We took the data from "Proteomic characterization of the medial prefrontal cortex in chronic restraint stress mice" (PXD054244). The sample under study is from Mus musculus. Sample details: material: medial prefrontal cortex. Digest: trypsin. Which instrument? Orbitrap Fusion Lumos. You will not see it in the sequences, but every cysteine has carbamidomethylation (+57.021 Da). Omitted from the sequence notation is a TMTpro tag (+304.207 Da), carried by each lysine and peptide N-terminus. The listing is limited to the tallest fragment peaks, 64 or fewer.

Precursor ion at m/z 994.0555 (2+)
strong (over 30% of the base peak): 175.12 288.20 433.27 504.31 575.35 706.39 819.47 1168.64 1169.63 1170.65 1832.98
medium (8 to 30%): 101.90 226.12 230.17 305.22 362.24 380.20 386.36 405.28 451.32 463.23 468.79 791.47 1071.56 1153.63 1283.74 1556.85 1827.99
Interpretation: GAAAMIPGPQTVATEIR, confident
PTMs: only the fixed ones
Molecular formula: C80[13C]7H148N22[15N]2O26S
Calculated monoisotopic mass: 1986.0893 Da
Error: +3.6 ppm
Matched intensity: 53%
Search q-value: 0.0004
Observed mass: 1986.096 Da
Order not fixed by the main ion series: P7-E15
Peak annotations: [(175.12, "y1"), (288.20, "y2"), (305.22, "intact tag"), (362.24, "b1"), (380.20, "internal PGPQ"), (405.28, "a2"), (433.27, "b2"), (504.31, "b3"), (575.35, "b4"), (706.39, "b5"), (819.47, "b6"), (1168.64, "y11")]